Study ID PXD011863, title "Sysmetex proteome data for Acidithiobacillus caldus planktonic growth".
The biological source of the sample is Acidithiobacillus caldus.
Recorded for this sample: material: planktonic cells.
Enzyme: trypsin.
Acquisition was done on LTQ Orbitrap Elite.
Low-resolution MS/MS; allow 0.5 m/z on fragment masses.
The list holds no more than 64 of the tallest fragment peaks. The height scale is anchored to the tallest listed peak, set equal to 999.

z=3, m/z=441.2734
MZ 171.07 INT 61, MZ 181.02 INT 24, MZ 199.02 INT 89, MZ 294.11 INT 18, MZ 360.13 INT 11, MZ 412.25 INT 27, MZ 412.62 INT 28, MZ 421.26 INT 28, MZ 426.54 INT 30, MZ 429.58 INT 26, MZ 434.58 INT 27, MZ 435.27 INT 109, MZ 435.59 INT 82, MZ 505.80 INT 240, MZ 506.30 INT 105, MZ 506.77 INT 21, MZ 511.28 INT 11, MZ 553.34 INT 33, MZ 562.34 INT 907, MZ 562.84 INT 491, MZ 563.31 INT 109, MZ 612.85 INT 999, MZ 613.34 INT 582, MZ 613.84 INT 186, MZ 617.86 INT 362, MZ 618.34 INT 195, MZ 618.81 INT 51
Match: PTLNQLVRKPR
Probability correct: 90%
Other candidates: none
Modifications: none
Formula: C58H104N20O15
Mass error: -0.5 ppm
Matched intensity: 50%
Bonds covered: 3 of 10
Order not shown by the fragments: N4-R11
Explained peaks: {"612.85": "y10++", "562.34": "y9++", "505.80": "y8++", "435.27": "prec-H2O+++", "199.02": "b2", "171.07": "a2", "181.02": "b2-H2O"}